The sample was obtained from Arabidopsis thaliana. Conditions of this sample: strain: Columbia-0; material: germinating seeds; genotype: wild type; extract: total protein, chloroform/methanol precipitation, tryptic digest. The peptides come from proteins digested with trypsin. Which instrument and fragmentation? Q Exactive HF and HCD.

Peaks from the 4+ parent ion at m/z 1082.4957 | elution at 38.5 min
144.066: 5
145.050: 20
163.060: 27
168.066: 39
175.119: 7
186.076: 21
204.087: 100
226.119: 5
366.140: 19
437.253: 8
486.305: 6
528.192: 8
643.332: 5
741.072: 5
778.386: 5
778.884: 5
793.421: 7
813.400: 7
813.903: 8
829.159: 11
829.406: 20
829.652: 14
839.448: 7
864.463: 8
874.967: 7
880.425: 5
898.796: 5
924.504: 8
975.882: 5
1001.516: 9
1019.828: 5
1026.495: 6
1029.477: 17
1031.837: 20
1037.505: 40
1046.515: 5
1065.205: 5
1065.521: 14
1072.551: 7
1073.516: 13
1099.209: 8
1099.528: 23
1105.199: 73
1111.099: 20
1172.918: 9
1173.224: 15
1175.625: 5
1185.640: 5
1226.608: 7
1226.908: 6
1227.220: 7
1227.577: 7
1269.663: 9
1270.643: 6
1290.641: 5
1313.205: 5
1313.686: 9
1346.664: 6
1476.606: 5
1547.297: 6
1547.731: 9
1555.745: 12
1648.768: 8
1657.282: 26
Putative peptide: C[+57.0215]PGGN[+1216.4229]SSTEPYIVAHNQLLAHAAAVDVYR
Reliability: fairly confident
Theoretical neutral mass: 4325.9268 Da
Error: +6.2 ppm
Intensity explained: 62%
Peak annotations:
144.066: HexNAc fragment
168.066: HexNAc-2H2O
175.119: y1
186.076: HexNAc-H2O
204.087: HexNAc
366.140: HexHexNAc
437.253: y3
528.192: Hex2HexNAc
741.072: y20+++
778.386: Y0++++
793.421: y7
829.159: Y1++++
829.406: Y1++++ M+1
829.652: Y1++++ M+2
839.448: y15++
864.463: y8
874.967: y16++
924.504: y17++
1001.516: y9
1037.505: Y0+++
1046.515: b20-H2O++
1072.551: y10
1105.199: Y1+++
1111.099: y20++
1175.625: y21++
1185.640: y11
1226.908: Y3+++
1269.663: y23++
1555.745: Y0++
1657.282: Y1++